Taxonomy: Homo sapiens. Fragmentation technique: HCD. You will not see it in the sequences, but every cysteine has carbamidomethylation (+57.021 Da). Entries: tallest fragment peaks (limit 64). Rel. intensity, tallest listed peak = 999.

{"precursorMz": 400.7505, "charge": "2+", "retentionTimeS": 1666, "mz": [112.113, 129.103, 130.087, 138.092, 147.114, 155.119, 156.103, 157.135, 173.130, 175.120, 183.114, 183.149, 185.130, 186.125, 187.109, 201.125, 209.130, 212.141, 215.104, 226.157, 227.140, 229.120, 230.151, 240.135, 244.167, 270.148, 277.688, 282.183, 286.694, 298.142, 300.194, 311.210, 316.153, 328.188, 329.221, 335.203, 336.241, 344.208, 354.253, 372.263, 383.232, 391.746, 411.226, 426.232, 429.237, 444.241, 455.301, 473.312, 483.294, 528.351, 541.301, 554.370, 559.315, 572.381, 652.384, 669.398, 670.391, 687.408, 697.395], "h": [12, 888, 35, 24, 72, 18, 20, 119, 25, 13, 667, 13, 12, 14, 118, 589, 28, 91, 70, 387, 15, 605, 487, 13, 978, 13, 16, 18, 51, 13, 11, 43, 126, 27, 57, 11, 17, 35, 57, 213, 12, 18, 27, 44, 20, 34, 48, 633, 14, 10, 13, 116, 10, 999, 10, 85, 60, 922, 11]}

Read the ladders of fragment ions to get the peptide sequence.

The neutral mass calculated from the precursor m/z 400.7505 and charge 2+ is 799.486 Da.

Reading the y ions from the C-terminus, with water plus a proton (19.018) as the start:
y1 147.114: +128.096 = K
y2 244.167: +97.053 = P
y3 372.263: +128.096 = K
y4 473.312: +101.049 = T
y5 572.381: +99.069 = V
y6 687.408: +115.027 = D
From the final y ion to the whole peptide (MH+): 113.09 = L/I

b ladder (N-terminus first), start = proton (1.007):
b2 229.120: +228.113 = a gap that could be D + L/I, or E + V, or M + P
b3 328.188: +99.068 = V
b4 429.237: +101.049 = T
Interval from the last b ion to the full peptide (MH+ less H2O): 353.25 = an open gap

Match = LDVTKPK, mass (calc.) = 799.480 Da. The masses do not tell L from I, so that choice is not read from the ladders.

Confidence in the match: secure, 99%
Annotated peaks: 572.381 is y5, 244.167 is y2, 687.408 is y6, 129.103 is y1-H2O, 473.312 is y4, 229.120 is b2, 201.125 is a2, 230.151 is int(TK), 226.157 is y2-H2O, 372.263 is y3, 316.153 is int(DVT), 187.109 is int(DV-CO), 554.370 is y5-H2O, 212.141 is int(TK-H2O), 669.398 is y6-H2O, 147.114 is y1, 215.104 is int(DV), 354.253 is y3-H2O, 329.221 is int(VTK), 286.694 is y5++, 455.301 is y4-H2O, 311.210 is int(VTK-H2O), 344.208 is y6++, 130.087 is y1-NH3, 328.188 is b3, 411.226 is b4-H2O, 429.237 is b4, 391.746 is prec-H2O++, 277.688 is y5-H2O++, 227.140 is y2-NH3, 298.142 is int(DVT-H2O), 335.203 is y6-H2O++, 300.194 is a3